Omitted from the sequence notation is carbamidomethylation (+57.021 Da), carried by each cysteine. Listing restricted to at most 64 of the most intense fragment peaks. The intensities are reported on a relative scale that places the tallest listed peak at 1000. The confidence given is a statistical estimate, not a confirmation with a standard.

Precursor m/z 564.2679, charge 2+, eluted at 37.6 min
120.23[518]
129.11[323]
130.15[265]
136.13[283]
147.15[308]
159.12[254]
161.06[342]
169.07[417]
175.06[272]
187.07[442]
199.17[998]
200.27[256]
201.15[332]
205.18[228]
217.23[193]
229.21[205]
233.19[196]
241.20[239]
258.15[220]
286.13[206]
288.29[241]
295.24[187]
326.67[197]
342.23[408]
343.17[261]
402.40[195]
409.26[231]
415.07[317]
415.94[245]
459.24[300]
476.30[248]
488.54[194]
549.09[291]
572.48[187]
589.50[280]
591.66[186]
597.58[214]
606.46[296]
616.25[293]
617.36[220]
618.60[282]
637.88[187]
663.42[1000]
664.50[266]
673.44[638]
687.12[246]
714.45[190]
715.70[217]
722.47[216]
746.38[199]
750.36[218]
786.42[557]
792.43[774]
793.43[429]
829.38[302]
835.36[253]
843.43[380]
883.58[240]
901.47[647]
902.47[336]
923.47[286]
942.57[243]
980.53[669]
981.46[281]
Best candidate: FGMEGFGINR
Confidence: confident, 99%
Alternative assignments: none
Mods: none; Monoisotopic mass: 1126.5230 Da; Error: -1.5 ppm; Explained intensity: 26%
Ion assignments:
120.23[518] (none)
129.11[323] (none)
130.15[265] (none)
136.13[283] (none)
147.15[308] (none)
159.12[254] (none)
161.06[342] (none)
169.07[417] (none)
175.06[272] (y1)
187.07[442] (b2-H2O)
199.17[998] (none)
200.27[256] (none)
201.15[332] (none)
205.18[228] (b2)
217.23[193] (none)
229.21[205] (none)
233.19[196] (none)
241.20[239] (none)
258.15[220] (none)
286.13[206] (none)
288.29[241] (none)
295.24[187] (none)
326.67[197] (none)
342.23[408] (none)
343.17[261] (none)
402.40[195] (y3)
409.26[231] (none)
415.07[317] (none)
415.94[245] (none)
459.24[300] (y4)
476.30[248] (none)
488.54[194] (none)
549.09[291] (none)
572.48[187] (none)
589.50[280] (none)
591.66[186] (none)
597.58[214] (none)
606.46[296] (y5)
616.25[293] (none)
617.36[220] (none)
618.60[282] (none)
637.88[187] (none)
663.42[1000] (y6)
664.50[266] (y6 isotope)
673.44[638] (none)
687.12[246] (none)
714.45[190] (none)
715.70[217] (none)
722.47[216] (none)
746.38[199] (none)
750.36[218] (none)
786.42[557] (none)
792.43[774] (y7)
793.43[429] (y7 isotope)
829.38[302] (none)
835.36[253] (none)
843.43[380] (none)
883.58[240] (none)
901.47[647] (none)
902.47[336] (none)
923.47[286] (y8)
942.57[243] (none)
980.53[669] (y9)
981.46[281] (y9 isotope)

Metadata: The biological source of the sample is Arabidopsis thaliana. Recorded for this sample: treatment: mock; material: seedlings; time: 2 h treatment; extract: anti-GFP immunoprecipitate, MAKR5 gel band 60-100 kDa. Proteins were digested with trypsin. Acquisition was done on Orbitrap Fusion. Fragment tolerance: 0.5 m/z.